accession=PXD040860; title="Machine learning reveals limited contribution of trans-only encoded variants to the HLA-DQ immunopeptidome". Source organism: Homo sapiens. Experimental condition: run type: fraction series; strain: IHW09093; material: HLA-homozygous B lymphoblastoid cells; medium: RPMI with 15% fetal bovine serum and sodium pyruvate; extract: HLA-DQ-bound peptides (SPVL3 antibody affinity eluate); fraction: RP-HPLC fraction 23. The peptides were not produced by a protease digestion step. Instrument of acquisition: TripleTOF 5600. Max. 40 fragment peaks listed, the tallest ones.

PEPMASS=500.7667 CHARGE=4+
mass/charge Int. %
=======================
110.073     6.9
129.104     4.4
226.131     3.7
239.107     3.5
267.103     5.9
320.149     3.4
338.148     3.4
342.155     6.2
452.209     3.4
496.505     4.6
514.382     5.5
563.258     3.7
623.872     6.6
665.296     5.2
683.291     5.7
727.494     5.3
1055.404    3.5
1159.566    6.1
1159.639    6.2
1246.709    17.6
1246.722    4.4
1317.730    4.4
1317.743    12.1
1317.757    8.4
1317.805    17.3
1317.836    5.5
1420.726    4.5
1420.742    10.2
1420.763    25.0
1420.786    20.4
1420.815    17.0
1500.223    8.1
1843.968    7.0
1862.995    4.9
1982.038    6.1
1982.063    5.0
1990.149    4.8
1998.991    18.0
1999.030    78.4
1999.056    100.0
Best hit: HEANKCASFRENVLRIL, probable
Molecular formula: C86H142N28O25S
Intensity explained: 18%
Backbone bonds with an ion: 6 of 16
Species: Bos taurus
Residues whose order the peaks leave open: E2-A3, N4-K5, S8-E11, N12-L17
Annotation: {"1420.763": "y_12", "1317.757": "y_11", "110.073": "H immonium", "623.872": "y_10^2+", "342.155": "b_6^2+", "683.291": "b_6", "727.494": "y_6", "1862.995": "y_16", "496.505": "p-NH3^4+", "1246.722": "y_10", "563.258": "b_5-NH3", "338.148": "b_3"}